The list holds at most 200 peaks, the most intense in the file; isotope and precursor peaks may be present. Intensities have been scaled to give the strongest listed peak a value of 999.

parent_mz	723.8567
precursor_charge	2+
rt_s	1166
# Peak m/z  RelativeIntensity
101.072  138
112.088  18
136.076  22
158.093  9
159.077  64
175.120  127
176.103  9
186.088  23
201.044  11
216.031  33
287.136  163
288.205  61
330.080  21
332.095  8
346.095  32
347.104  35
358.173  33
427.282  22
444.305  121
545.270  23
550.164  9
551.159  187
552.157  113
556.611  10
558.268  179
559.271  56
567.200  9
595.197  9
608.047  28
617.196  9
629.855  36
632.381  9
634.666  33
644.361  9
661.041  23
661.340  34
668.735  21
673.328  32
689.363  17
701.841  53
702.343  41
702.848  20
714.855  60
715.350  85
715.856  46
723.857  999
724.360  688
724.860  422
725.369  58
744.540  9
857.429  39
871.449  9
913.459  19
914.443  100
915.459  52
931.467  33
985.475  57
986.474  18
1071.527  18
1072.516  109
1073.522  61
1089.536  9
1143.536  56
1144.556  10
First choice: TGQASAGGGGSGDRLR (confidence 0.99)
Modified residues: none; Formula: C55H95N23O23; Explained intensity: 75%; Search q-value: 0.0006
Explained peaks: {"101.072": "Imm-Q", "112.088": "Imm-R-NH3", "158.093": "y(1)-NH3", "159.077": "b(2)", "175.120": "y(1)", "186.088": "internal GQ", "287.136": "b(3)", "288.205": "y(2)", "358.173": "b(4)", "427.282": "y(3)-NH3", "444.305": "y(3)", "545.270": "y(12)^2", "673.328": "y(15)^2", "714.855": "parent-H2O^2", "715.350": "parent-NH3^2", "715.856": "parent-NH3^2 isotope", "723.857": "parent^2", "724.360": "parent^2 isotope", "724.860": "parent^2 2nd isotope", "857.429": "y(9)-NH3", "913.459": "y(10)-H2O", "914.443": "y(10)-NH3", "931.467": "y(10)", "985.475": "y(11)-NH3", "986.474": "y(11)-NH3 isotope", "1071.527": "y(12)-H2O", "1072.516": "y(12)-NH3", "1073.522": "y(12)-NH3 isotope", "1089.536": "y(12)", "1143.536": "y(13)-NH3"}

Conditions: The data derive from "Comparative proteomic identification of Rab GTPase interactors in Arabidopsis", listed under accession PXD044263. Source organism: Arabidopsis thaliana. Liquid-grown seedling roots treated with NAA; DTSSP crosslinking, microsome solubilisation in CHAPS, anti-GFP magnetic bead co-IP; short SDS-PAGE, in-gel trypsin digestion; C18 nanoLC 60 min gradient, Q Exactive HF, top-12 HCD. The digest was prepared with trypsin.